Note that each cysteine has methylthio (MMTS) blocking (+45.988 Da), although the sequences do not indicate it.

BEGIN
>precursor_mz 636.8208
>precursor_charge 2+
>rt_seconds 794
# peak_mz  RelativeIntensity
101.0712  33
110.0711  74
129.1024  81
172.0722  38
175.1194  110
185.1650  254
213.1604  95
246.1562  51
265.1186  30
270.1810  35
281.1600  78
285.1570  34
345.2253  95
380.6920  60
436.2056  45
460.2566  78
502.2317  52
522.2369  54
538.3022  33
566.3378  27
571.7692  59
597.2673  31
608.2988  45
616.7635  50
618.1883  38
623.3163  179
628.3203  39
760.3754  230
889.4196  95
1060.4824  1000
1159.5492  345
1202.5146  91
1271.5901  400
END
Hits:
* IVGNEHYDVAR	99%
Modifications: none | Molecular formula: C55H85N17O18 | Theoretical neutral mass: 1271.6258 Da | Mass error: +0.9 ppm | Share of listed intensity explained: 74% | Bonds covered: 10 of 10 | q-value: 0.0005 | Measured neutral mass: 1271.627 Da | Peptide ends: one end was not made by the enzyme
Fragment annotation: [(175.1194, "y1"), (246.1562, "y2"), (345.2253, "y3"), (460.2566, "y4"), (623.3163, "y5"), (760.3754, "y6"), (380.6920, "y6++"), (889.4196, "y7"), (502.2317, "y8++"), (1060.4824, "y9"), (1159.5492, "y10"), (213.1604, "b2"), (270.1810, "b3"), (436.2056, "y7-H2O++"), (522.2369, "y9-NH3++"), (571.7692, "y10-NH3++"), (185.1650, "a2"), (172.0722, "int. GN"), (110.0711, "imm H")]

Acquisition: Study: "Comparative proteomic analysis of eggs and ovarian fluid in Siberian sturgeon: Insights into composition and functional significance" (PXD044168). The origin of the sample is Acipenser baerii. Digestion of the proteins employed trypsin. Mass spectrometer: Orbitrap Exploris 480.